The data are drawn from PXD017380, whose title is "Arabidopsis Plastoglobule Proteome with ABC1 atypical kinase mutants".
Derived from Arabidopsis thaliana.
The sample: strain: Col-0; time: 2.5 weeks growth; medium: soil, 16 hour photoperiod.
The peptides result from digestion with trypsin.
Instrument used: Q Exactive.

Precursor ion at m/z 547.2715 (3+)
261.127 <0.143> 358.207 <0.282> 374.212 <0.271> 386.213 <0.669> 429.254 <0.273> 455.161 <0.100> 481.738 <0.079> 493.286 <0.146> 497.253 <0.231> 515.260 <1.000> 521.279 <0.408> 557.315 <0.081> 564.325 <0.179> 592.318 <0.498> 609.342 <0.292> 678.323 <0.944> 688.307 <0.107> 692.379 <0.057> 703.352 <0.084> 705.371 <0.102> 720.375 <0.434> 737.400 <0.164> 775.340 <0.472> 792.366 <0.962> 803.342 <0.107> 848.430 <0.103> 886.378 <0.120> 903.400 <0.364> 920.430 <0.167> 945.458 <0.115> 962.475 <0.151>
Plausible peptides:
* YPIFAQQNYENPR (prob. 0.90)
* PYIFAQQNYENPR (prob. 0.05)
Two adjacent residues could be the other way round.
Intensity explained: 85%; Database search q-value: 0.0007; Protein match: Cytochrome f (petA, P56771); Taxon: Arabidopsis thaliana; Measured neutral mass: 1638.793 Da; Peptide ends: one end was not made by the enzyme; Residues whose order the peaks leave open: Y1-P2, N11-R13
Marked peaks (best match): 261.127 = b2, 374.212 = b3, 386.213 = y3, 429.254 = internal PIFA, 493.286 = a4, 497.253 = y4-H2O, 515.260 = y4, 521.279 = b4, 557.315 = internal PIFAQ, 564.325 = a5, 592.318 = b5, 678.323 = y5, 692.379 = a6, 703.352 = b6-NH3, 720.375 = b6, 775.340 = y6-NH3, 792.366 = y6, 848.430 = b7, 903.400 = y7-NH3, 920.430 = y7, 945.458 = b8-NH3, 962.475 = b8